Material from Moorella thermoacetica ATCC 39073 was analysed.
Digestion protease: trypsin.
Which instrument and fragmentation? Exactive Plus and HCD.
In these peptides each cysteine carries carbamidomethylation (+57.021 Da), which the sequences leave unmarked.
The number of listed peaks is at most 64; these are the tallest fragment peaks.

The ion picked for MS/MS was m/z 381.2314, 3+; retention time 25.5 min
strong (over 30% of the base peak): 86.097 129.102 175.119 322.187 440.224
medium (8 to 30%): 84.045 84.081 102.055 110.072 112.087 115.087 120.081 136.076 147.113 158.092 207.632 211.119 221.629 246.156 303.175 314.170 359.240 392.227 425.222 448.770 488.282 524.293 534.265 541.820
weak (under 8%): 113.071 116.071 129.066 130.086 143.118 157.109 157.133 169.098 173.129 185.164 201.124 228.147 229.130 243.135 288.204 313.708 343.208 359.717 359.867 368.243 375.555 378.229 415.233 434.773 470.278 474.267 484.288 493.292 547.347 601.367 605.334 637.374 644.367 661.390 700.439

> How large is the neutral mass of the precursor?
1140.672 Da. Working: subtract the proton mass 1.00728 from the m/z, then multiply by 3.

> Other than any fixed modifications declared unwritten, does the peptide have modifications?
No reportable modification.

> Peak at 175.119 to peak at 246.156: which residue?
Measured gap 71.037 versus residue mass 71.037: a match to alanine (A).

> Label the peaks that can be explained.
84.045 (imm. E-H2O); 86.097 (imm. L/I); 102.055 (imm. E); 112.087 (imm. R-NH3); 157.109 (b2++); 158.092 (y1-NH3+); 175.119 (y1+); 221.629 (b3++); 228.147 (y2-H2O+); 229.130 (y2-NH3+); 243.135 (int LE); 246.156 (y2+); 314.170 (int ELA); 359.240 (y3+); 375.555 (parent-NH3+++); 392.227 (b6++); 425.222 (b3-NH3+); 448.770 (b7++); 484.288 (b8++); 488.282 (y4+); 493.292 (y8++); 524.293 (b4-NH3+); 601.367 (y5+); 637.374 (b5-NH3+); 700.439 (y6+)

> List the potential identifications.
RREVLELAR (prob. 99%)

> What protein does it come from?
Peptidase M20 (Moth_0710, Q2RKL1), residues 7 to 15; number of other genes with the same peptide: 1.

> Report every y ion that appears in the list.
y1, y2, y3, y4, y5, y6 and y8.